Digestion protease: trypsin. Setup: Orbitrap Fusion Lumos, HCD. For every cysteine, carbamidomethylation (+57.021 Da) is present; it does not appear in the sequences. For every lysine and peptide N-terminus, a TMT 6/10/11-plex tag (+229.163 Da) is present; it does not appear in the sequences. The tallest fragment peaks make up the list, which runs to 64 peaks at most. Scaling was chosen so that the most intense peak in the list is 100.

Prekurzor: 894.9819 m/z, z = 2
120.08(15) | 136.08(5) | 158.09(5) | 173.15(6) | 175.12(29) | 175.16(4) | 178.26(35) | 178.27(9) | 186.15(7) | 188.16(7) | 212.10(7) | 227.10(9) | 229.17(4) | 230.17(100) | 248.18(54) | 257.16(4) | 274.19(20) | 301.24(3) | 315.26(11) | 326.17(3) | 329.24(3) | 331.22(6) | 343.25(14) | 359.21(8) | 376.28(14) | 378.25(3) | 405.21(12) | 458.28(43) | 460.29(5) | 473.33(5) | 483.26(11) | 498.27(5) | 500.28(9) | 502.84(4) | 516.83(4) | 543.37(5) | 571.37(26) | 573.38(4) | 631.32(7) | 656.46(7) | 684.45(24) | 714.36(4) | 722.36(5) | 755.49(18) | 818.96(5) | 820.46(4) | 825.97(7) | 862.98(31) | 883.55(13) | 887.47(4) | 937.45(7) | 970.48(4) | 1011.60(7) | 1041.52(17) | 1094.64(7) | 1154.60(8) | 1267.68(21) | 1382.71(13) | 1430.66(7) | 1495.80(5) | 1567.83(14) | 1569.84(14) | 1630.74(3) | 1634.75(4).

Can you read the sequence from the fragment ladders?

The precursor is at m/z 894.9819, its charge is 2+, and its neutral mass is 1787.949 Da.

The y-ion series, read from the C-terminus, with a start of 19.018 (water plus a proton):
y1 175.12: +156.10 = R
y2 274.19: +99.07 = V
y4 500.28: +226.09 = a gap, perhaps E + P
y5 631.32: +131.04 = M
Step from the final y ion to the whole peptide (MH+): 1157.64 = a stretch that the mass alone does not identify

b series, N-terminal end first, starting from the mass of a proton (1.007):
b1 343.25: +342.24 = L/I with the terminal +229.16
b2 458.28: +115.03 = D
b3 571.37: +113.09 = L/I
b4 684.45: +113.08 = L/I
b5 755.49: +71.04 = A
b6 883.55: +128.06 = Q
b7 1011.60: +128.05 = Q

b 1011.60 plus y 631.32 differs from the neutral mass plus two protons by 147.04 = M(+15.99)

Putting the steps together: LDLLAQQM[Oxidation]M[226.09]VR. This is not a full sequence. Read L as L or I.

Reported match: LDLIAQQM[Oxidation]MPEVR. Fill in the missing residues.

226.09 Da is PE, whose residues add up to 226.095.
The peptide's calculated mass is 1787.948 Da.

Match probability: 0.95
Peaks accounted for: {"y1": 175.12, "y2": 274.19, "y4": 500.28, "y5": 631.32, "b1": 343.25, "b2": 458.28, "b3": 571.37, "b4": 684.45, "b5": 755.49, "b6": 883.55, "b7": 1011.60, "y1-NH3": 158.09, "y2-NH3": 257.16, "y4-NH3": 483.26, "y6-CH4SO": 714.36, "y8-CH4SO": 970.48, "y9-CH4SO": 1041.52, "y10-CH4SO": 1154.60, "y11-CH4SO": 1267.68, "y12-CH4SO": 1382.71, "b8-CH4SO": 1094.64, "a1": 315.26, "a3": 543.37, "a4": 656.46, "precursor-CH4SO(2+)": 862.98, "int. PEV": 326.17, "intact tag": 230.17}